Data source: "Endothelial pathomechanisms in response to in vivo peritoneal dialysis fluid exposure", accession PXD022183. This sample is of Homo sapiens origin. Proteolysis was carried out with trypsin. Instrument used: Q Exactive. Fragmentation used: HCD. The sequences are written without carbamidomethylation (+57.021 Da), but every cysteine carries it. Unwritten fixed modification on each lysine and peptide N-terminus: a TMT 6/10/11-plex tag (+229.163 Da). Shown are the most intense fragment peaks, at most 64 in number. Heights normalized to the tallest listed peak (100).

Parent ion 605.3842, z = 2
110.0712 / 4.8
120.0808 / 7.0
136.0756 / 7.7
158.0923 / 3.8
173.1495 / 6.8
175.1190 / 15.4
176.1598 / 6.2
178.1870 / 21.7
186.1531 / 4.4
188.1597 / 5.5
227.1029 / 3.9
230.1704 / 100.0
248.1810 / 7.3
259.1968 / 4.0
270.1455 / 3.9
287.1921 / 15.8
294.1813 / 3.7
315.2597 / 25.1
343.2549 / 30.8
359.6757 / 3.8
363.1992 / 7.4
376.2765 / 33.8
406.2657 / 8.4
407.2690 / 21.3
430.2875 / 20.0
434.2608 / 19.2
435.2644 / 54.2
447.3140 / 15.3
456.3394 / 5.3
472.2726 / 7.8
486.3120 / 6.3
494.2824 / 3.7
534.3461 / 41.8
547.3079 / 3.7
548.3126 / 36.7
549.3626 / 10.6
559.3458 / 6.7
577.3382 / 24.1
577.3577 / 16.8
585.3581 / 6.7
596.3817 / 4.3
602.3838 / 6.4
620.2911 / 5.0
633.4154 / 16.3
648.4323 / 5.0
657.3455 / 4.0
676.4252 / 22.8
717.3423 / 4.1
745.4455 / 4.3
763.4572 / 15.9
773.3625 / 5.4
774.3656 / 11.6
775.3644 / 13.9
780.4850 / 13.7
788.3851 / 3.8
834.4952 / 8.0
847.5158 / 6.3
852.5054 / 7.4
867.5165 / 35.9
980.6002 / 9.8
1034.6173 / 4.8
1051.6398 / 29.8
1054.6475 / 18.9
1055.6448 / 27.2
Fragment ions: 376.2765: y1 +K, 447.3140: y2 +A, 534.3461: y3 +S, 633.4154: y4 +V, 780.4850: y5 +F, 867.5165: y6 +S, 434.2608: y6^2, 343.2549: b1 +L, 430.2875: b2 +S, 577.3577: b3 +F, 676.4252: b4 +V, 763.4572: b5 +S, 834.4952: b6 +A, 559.3458: b3-18, 745.4455: b5-18, 315.2597: a1, 549.3626: a3, 648.4323: a4, 596.3817: prec-18^2, 120.0808: imm F, 230.1704: intact tag
Proposed sequence: LSFVSAK
How sure: confident, 99%
Calculated monoisotopic mass: 1208.7535 Da; Taxon: Homo sapiens; Order taken from the database: none